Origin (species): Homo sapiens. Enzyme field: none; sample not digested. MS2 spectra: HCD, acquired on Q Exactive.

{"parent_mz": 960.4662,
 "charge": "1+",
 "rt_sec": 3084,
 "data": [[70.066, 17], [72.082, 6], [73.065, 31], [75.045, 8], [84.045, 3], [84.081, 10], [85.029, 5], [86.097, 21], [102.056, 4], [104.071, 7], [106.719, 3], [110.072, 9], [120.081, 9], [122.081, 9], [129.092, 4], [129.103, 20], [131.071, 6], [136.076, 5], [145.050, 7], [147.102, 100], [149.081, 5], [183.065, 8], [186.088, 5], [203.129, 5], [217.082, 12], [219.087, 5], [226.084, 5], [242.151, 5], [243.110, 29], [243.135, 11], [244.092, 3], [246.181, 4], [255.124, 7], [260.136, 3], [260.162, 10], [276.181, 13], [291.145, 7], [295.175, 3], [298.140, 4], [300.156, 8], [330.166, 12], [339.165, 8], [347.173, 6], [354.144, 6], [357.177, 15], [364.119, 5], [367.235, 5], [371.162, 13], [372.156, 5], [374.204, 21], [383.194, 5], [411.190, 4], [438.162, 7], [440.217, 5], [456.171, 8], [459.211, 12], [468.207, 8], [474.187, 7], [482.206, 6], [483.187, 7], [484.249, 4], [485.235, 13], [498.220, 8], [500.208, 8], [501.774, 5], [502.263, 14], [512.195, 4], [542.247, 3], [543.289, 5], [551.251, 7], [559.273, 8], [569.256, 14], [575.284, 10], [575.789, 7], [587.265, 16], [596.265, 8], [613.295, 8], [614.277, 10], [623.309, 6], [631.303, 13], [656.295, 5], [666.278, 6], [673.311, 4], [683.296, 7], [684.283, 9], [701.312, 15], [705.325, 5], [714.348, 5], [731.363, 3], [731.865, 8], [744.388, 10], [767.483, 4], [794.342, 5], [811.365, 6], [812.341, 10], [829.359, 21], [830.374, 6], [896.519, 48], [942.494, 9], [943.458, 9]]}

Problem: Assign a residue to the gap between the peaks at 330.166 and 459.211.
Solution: The difference is 129.045, which corresponds to glutamate (E), residue mass 129.043.

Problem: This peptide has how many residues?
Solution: Residue count: 9.

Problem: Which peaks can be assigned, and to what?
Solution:
84.045: imm. E-H2O
86.097: imm. L/I
102.056: imm. E
217.082: b2
242.151: y2-H2O
243.110: internal GAN
260.162: y2
300.156: internal IEG
330.166: b3
374.204: y3
459.211: b4
485.235: y5-NH3
498.220: b5-H2O
502.263: y5
559.273: a6
569.256: b6-H2O
587.265: b6
613.295: y6-H2O
614.277: y6-NH3
631.303: y6
673.311: a7
683.296: b7-H2O
684.283: b7-NH3
701.312: b7
744.388: y7
811.365: b8-H2O
812.341: b8-NH3
829.359: b8

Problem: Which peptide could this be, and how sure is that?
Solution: SEIEGANQL
Reliability: 95%
Other candidates: SELQENQL, 5%
Another sequence also explains some of the peaks.

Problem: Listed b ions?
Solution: b2, b3, b4, b6, b7 and b8.

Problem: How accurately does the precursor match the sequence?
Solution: The computed m/z is 960.4633; the error is therefore +3.1 ppm.

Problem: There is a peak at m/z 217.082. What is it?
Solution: The ion observed at m/z 217.082 is b2. It represents the first 2 residues (SE), charge 1+.